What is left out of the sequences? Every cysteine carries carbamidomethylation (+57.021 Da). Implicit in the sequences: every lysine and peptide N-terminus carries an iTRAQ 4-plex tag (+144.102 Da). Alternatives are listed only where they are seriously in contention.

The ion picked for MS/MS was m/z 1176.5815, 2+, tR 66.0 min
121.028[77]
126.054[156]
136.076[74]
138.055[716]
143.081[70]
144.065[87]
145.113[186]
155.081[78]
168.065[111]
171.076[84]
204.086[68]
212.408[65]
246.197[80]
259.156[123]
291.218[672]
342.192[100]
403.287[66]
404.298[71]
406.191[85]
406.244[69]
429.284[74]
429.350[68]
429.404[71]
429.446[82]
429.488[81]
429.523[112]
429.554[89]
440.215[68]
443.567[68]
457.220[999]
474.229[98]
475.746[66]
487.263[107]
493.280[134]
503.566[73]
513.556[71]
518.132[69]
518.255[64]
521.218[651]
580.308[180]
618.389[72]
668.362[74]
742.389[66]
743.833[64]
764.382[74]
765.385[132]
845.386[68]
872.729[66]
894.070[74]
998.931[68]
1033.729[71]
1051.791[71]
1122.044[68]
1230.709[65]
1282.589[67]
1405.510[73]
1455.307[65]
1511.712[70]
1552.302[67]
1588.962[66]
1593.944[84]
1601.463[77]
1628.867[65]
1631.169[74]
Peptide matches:
1. NM[Oxidation]DPLNDNVTSLLNASSDK [99%]
Modifications: oxidation on M2; Chemical formula: C91[13C]6H162N26[15N]2O37S; Theoretical neutral mass: 2351.1518 Da; Precursor error: -1.4 ppm; Matched intensity: 41%; Bonds covered: 9 of 18; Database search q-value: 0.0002; From protein: Myosin-11 (MYH11, P35749); Neutral mass: 2351.148 Da; Order taken from the database: P4-N6, D7-L13, N14-A15
Annotated peaks: 259.156 -> b1; 291.218 -> y1; 342.192 -> b2-CH4SO; 406.191 -> b2; 406.244 -> y2; 440.215 -> int. DPLN; 457.220 -> b3-CH4SO; 493.280 -> y3; 521.218 -> b3; 580.308 -> y4; 765.385 -> y6; 845.386 -> b6

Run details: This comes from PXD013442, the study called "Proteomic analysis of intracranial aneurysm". The sample material stems from Homo sapiens. The study examines the proteomic basis of intracranial aneurysm formation, rupture and subsequent cerebral vasospasm. Pooled brain vessel tissue and serum from three patient subgroups with intracranial aneurysm and a control group without cerebrovascular disorder were compared by iTRAQ labelling, with each run holding all four groups. Experimental condition: material: brain vessel tissue; groups in itraq mix: control and three intracranial aneurysm subgroups (pooled). Digestion was done with trypsin. Fragmentation by HCD; spectra measured on LTQ Orbitrap.